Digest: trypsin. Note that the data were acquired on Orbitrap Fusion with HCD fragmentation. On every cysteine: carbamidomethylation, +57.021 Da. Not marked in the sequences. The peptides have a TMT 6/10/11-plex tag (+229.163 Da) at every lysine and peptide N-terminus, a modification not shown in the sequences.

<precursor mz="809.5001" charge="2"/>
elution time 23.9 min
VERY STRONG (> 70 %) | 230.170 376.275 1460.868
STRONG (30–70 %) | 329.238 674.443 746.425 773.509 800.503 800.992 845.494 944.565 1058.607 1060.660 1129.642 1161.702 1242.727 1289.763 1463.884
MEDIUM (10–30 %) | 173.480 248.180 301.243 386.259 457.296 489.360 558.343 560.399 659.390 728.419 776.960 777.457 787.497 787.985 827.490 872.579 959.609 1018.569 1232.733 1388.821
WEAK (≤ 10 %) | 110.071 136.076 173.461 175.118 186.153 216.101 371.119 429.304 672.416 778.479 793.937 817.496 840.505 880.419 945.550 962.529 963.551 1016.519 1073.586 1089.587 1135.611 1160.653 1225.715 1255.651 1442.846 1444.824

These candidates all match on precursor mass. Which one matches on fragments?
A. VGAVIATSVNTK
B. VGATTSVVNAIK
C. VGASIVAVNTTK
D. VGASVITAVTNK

Candidate B.

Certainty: secure
Fragment ions: 230.170 whole tag; 301.243 a1; 329.238 b1; 376.275 y1; 386.259 b2; 429.304 a3; 457.296 b3; 489.360 y2; 558.343 b4; 560.399 y3; 659.390 b5; 674.443 y4; 728.419 b6-H2O; 746.425 b6; 773.509 y5; 800.503 precursor-H2O++; 800.992 precursor-NH3++; 817.496 a7; 827.490 b7-H2O; 845.494 b7; 872.579 y6; 944.565 b8; 959.609 y7; 1058.607 b9; 1060.660 y8; 1129.642 b10; 1161.702 y9; 1225.715 b11-NH3; 1232.733 y10; 1242.727 b11; 1289.763 y11